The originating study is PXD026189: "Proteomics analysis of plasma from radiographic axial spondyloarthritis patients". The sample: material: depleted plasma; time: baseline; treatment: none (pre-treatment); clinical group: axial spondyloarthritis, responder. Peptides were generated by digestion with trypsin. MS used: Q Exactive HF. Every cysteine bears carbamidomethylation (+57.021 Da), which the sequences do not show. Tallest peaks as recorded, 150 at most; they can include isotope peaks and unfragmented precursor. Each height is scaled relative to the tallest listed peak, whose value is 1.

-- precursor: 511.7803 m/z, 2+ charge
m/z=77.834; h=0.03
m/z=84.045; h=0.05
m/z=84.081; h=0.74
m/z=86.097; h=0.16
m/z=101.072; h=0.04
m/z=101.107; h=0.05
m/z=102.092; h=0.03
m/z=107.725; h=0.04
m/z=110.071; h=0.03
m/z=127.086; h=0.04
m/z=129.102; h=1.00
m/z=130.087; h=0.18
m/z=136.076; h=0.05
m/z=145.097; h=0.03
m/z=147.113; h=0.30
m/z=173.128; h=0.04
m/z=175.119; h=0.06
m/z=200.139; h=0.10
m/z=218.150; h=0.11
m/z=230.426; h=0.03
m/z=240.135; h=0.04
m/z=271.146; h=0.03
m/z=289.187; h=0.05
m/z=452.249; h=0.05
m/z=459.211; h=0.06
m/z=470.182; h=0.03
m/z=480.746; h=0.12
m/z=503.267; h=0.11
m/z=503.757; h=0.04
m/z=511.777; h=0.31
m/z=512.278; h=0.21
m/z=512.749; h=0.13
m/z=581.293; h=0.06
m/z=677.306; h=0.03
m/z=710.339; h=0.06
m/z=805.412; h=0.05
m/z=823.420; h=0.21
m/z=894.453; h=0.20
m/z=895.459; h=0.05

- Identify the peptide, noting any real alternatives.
  KALQ[+0.9840]EYAAK, probability 0.99

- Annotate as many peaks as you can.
  84.05 is Imm-E-H2O | 84.08 is Imm-K-NH3 | 86.10 is Imm-L/I | 101.11 is a1 | 129.10 is y1-H2O | 130.09 is y1-NH3 | 136.08 is Imm-Y | 147.11 is y1 | 200.14 is b2 | 218.15 is y2 | 289.19 is y3 | 452.25 is y4 | 503.27 is precursor-NH3++ | 511.78 is precursor++ | 512.28 is precursor++ M+1 | 581.29 is y5 | 710.34 is y6 | 805.41 is b7 | 823.42 is y7 | 894.45 is y8 | 895.46 is y8 M+1

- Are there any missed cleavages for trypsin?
  1; cleavage was missed after K1.

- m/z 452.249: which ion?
  The peak at m/z 452.249 is y4: the last 4 residues (YAAK), charge 1+.

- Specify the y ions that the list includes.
  y1, y2, y3, y4, y5, y6, y7 and y8.

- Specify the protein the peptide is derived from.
  Complement component C6 (C6, P13671), residues 509 to 517.